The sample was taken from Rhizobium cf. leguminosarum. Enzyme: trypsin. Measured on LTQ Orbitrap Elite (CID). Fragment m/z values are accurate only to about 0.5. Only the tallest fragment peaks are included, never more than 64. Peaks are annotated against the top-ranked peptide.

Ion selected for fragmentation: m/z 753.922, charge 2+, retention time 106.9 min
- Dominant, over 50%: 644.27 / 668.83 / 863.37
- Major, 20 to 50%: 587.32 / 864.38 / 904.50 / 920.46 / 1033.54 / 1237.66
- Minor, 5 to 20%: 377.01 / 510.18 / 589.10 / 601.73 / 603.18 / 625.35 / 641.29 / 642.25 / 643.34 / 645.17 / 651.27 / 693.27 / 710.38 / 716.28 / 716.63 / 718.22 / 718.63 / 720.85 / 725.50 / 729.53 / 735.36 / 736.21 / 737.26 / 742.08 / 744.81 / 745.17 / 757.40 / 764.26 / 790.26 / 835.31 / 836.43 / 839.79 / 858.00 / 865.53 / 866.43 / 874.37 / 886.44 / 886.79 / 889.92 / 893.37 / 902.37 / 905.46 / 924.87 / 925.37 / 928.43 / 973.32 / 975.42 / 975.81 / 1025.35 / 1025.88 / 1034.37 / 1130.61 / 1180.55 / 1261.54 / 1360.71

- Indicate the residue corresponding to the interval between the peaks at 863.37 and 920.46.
  A gap of 57.09 fits glycine (G), residue mass 57.02.

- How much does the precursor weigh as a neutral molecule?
  1505.829 Da [(m/z − 1.00728) × 2].

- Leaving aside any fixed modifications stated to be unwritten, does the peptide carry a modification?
  Modifications to report: none.

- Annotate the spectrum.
  m/z 587.32: y5
m/z 644.27: y6
m/z 757.40: y7
m/z 904.50: y8
m/z 1033.54: y9
m/z 1180.55: y10
m/z 1237.66: y11
m/z 668.83: y12++
m/z 603.18: b6
m/z 863.37: b8
m/z 920.46: b9
m/z 1130.61: b11
m/z 1261.54: b12
m/z 1360.71: b13
m/z 886.44: y8-H2O
m/z 902.37: b9-H2O
m/z 744.81: parent-H2O++
m/z 645.17: y6 isotope
m/z 864.38: b8 isotope
m/z 905.46: y8 isotope
m/z 1034.37: y9 isotope

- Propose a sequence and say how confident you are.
  VAVGFEFLGPLMVK - confident, 99%

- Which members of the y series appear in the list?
  y5, y6, y7, y8, y9, y10, y11 and y12.

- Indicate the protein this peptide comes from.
  Adenylate cyclase (GGE16_003459, A0AAE2SXF8, Rhizobium leguminosarum), residues 146 to 159; number of other genes with the same peptide: 20.

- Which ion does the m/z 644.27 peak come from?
  At m/z 644.27 the ion is y6, which denotes the last 6 residues (GPLMVK), charge 1+.

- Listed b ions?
  b6, b8, b9, b11, b12 and b13.